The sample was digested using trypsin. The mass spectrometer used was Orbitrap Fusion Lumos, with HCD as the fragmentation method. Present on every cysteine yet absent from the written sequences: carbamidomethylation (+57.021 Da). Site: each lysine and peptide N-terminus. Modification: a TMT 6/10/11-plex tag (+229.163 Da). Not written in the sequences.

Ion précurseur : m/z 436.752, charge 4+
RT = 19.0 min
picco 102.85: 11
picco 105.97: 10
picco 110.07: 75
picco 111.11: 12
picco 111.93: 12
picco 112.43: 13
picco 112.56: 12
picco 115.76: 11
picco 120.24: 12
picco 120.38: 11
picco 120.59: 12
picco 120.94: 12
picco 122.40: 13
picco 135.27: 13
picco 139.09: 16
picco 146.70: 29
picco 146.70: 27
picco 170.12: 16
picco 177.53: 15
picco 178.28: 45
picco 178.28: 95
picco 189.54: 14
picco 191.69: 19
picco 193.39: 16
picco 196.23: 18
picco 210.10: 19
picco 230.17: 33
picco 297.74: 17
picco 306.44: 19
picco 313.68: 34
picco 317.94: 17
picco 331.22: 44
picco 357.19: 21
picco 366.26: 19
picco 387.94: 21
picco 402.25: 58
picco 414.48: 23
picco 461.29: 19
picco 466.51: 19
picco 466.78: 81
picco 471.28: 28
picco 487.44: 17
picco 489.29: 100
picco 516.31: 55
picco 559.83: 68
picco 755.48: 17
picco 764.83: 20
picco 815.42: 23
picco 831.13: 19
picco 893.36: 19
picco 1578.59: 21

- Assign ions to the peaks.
    466.78 y6(2+)
  516.31 y7(2+)
  559.83 y8(2+)
  331.22 b1
  402.25 b2
  489.29 b3
  313.68 b4(2+)
  357.19 b5(2+)
  471.28 b3-H2O
  461.29 a3
  110.07 imm H
  230.17 intact tag

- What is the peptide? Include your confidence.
  TASHSVSKQGQR, very high, 99%

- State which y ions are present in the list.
  y6, y7 and y8.

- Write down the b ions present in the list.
  b1, b2, b3, b4 and b5.

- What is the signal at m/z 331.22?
  What appears at m/z 331.22 is b1, namely the first residue (T), charge 1+.